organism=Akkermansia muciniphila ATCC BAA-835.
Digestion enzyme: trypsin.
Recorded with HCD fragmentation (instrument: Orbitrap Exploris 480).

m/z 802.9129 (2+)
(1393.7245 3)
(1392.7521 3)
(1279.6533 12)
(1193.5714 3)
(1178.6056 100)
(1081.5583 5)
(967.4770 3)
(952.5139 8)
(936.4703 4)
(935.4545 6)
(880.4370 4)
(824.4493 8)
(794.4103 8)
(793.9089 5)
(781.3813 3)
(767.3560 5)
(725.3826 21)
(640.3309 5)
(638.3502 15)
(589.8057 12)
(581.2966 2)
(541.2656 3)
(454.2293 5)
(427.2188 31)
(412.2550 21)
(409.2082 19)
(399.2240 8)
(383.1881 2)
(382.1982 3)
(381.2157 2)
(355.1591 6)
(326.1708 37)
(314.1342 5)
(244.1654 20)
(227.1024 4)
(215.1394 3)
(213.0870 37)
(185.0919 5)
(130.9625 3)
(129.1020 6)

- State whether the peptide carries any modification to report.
  No, there is none to report.

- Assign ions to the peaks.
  {"244.1654": "y2 +PK", "412.2550": "y4 +PA", "638.3502": "y6 +PE", "725.3826": "y7 +S", "824.4493": "y8 +V", "952.5139": "y9 +Q", "1081.5583": "y10 +E", "1178.6056": "y11 +P", "589.8057": "y11 2+", "1279.6533": "y12 +T", "640.3309": "y12 2+", "213.0870": "b2 +PD", "326.1708": "b3 +L", "427.2188": "b4 +T", "880.4370": "b8", "967.4770": "b9 +S", "1193.5714": "b11 +PE", "129.1020": "y1-H2O", "581.2966": "y11-NH3 2+", "409.2082": "b4-H2O", "185.0919": "a2", "399.2240": "a4", "793.9089": "parent-H2O 2+", "215.1394": "internal LT", "227.1024": "internal PE", "314.1342": "internal SPE", "355.1591": "internal PEQ", "454.2293": "internal PEQV", "541.2656": "internal PEQVS", "794.4103": "parent-H2O 2+ isotope"}

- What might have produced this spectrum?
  {"PDLTPEQVSPEPAPK": "99%"}

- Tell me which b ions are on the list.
  b2, b3, b4, b8, b9 and b11.

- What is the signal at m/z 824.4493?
  At m/z 824.4493 the ion is y8, which denotes the last 8 residues (VSPEPAPK), charge 1+.

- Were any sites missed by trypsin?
  None present.

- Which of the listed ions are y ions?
  y2, y4, y6, y7, y8, y9, y10, y11 and y12.